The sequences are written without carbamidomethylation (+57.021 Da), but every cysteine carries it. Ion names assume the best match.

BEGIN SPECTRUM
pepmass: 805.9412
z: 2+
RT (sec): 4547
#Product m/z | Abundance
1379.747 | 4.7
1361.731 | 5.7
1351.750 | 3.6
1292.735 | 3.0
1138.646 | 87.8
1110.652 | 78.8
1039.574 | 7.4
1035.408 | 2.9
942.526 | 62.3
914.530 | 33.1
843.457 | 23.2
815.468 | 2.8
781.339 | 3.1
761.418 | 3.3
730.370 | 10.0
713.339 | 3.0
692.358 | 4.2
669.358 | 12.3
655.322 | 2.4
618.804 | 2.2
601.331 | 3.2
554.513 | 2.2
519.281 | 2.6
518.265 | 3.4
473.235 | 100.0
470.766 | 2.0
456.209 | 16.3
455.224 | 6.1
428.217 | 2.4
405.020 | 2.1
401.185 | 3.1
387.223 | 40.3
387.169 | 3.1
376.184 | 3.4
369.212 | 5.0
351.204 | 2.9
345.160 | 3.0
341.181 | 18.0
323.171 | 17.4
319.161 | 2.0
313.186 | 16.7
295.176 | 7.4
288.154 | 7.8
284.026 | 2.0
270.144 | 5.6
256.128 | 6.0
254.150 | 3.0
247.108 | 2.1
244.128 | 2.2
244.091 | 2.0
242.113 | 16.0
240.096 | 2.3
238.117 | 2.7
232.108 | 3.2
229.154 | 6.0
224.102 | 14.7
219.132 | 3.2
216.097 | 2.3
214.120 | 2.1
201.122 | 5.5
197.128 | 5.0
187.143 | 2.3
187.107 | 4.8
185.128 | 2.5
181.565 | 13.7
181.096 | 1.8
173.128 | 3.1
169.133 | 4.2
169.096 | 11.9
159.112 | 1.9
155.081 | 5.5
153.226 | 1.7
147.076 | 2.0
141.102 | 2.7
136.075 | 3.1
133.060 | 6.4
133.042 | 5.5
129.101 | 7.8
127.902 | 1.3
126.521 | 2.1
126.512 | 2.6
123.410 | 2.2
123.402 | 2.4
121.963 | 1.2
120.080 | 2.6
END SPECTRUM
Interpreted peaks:
| m/z | ion |
|---|---|
| 133.06 | y1 +N |
| 319.16 | y3 +SV |
| 376.18 | y4 +G |
| 473.24 | y5 +P |
| 669.36 | y7 +PV |
| 601.33 | b5 |
| 730.37 | b6 +E |
| 843.46 | b7 +L |
| 942.53 | b8 +V |
| 1039.57 | b9 +P |
| 1138.65 | b10 +V |
| 1292.74 | b12 +PG |
| 1379.75 | b13 +S |
| 214.12 | y2-H2O |
| 455.22 | y5-H2O |
| 456.21 | y5-NH3 |
| 713.34 | b6-NH3 |
| 1361.73 | b13-H2O |
| 914.53 | a8 |
| 1110.65 | a10 |
| 1351.75 | a13 |
| 155.08 | PG internal |
| 159.11 | SV-CO internal |
| 169.10 | SV-H2O internal |
| 169.13 | VP-CO internal |
| 187.11 | SV internal |
| 197.13 | VP internal |
| 224.10 | PGS-H2O internal |
| 242.11 | PGS internal |
| 244.13 | GSV internal |
| 254.15 | VPG internal |
| 341.18 | VPGS internal |
| 351.20 | PVPG internal |
Best hit: TRITEELVPVPGSVN 99%
PTMs: none | Elemental formula: C70H119N19O24 | Calculated monoisotopic mass: 1609.8675 Da | Matched intensity: 70% | Cleavages seen: 10 of 14 | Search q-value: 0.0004 | Taxon: Homo sapiens | Precursor neutral mass: 1609.868 Da

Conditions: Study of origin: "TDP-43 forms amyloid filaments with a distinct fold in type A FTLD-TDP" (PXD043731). Sample organism: Homo sapiens. Protein digestion was performed with chymotrypsin. MS2 spectra: HCD, acquired on Orbitrap Eclipse.